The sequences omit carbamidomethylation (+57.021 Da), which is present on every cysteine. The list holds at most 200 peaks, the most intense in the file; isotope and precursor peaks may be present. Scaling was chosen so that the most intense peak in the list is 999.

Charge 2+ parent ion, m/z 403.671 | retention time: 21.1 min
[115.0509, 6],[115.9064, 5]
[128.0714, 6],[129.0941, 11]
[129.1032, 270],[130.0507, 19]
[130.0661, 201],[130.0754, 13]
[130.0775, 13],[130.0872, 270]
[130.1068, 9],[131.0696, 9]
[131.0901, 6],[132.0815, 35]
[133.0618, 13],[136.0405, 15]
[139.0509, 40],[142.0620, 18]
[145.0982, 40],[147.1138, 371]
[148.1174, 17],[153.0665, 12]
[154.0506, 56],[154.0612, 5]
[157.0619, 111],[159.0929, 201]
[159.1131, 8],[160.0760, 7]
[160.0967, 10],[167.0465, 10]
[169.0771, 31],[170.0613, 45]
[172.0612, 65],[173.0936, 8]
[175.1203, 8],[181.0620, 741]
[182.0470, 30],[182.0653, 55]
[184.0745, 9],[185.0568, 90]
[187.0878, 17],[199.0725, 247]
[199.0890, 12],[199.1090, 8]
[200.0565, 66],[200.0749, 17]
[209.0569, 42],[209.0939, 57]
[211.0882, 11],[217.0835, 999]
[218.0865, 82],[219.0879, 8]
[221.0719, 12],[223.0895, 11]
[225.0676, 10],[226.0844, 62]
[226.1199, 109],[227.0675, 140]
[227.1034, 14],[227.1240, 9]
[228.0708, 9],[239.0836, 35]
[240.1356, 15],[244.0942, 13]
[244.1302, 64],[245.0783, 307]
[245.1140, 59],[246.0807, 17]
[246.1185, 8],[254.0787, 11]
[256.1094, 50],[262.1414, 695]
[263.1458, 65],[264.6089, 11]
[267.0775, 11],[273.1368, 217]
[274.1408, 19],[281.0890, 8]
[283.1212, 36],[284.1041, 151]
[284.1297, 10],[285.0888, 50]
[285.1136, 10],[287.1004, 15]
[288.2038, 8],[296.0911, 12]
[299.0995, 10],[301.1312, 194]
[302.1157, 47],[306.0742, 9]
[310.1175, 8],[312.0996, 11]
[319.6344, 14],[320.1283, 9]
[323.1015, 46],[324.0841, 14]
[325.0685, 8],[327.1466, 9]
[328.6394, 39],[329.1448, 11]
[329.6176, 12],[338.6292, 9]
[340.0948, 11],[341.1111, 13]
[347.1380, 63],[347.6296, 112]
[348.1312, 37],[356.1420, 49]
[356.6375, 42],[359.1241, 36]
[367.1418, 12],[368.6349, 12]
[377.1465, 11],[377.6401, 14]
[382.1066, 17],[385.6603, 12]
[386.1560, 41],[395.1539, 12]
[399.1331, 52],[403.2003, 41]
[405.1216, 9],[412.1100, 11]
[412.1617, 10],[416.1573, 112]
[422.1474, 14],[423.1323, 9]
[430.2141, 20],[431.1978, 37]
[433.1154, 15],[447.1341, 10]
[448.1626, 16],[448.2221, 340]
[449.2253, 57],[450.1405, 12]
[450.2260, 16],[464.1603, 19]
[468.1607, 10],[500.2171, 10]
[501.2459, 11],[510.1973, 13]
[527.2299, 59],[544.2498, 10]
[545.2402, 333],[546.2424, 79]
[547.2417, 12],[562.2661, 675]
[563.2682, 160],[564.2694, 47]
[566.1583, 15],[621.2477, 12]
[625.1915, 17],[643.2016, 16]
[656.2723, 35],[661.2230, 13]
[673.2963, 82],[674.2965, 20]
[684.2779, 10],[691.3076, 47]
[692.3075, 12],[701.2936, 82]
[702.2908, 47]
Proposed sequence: DENWDK
ID confidence: confident
Other possibilities: none in contention
Modifications: none | Matched intensity: 61% | Bond coverage: 5 of 5 | Species: Homo sapiens | Observed mass: 805.327 Da | Residues the ladder does not order: none
Annotation: 129.10 -> y1-H2O | 130.09 -> y1-NH3 | 131.09 -> y1-NH3 isotope | 147.11 -> y1 | 148.12 -> y1 isotope | 159.09 -> imm. W | 160.10 -> imm. W isotope | 217.08 -> a2 | 218.09 -> a2 isotope | 219.09 -> a2 2nd isotope | 226.08 -> internal-EN-H2O | 227.07 -> b2-H2O | 228.07 -> b2-H2O isotope | 244.09 -> internal-EN | 244.13 -> y2-H2O | 245.08 -> b2 | 245.11 -> y2-NH3 | 246.08 -> b2 isotope | 246.12 -> y2-NH3 isotope | 262.14 -> y2 | 263.15 -> y2 isotope | 273.14 -> internal-NW-CO | 274.14 -> internal-NW-CO isotope | 301.13 -> internal-NW | 302.12 -> internal-WD | 341.11 -> b3-H2O | 359.12 -> b3 | 416.16 -> internal-NWD | 430.21 -> y3-H2O | 431.20 -> y3-NH3 | 448.22 -> y3 | 449.23 -> y3 isotope | 450.23 -> y3 2nd isotope | 544.25 -> y4-H2O | 545.24 -> y4-NH3 | 546.24 -> y4-NH3 isotope | 547.24 -> y4-NH3 2nd isotope | 562.27 -> y4 | 563.27 -> y4 isotope | 564.27 -> y4 2nd isotope | 643.20 -> b5-NH3 | 673.30 -> y5-H2O | 674.30 -> y5-H2O isotope | 691.31 -> y5 | 692.31 -> y5 isotope

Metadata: Sample: Homo sapiens. The protein sample was treated with trypsin for digestion. Dissociation method: HCD.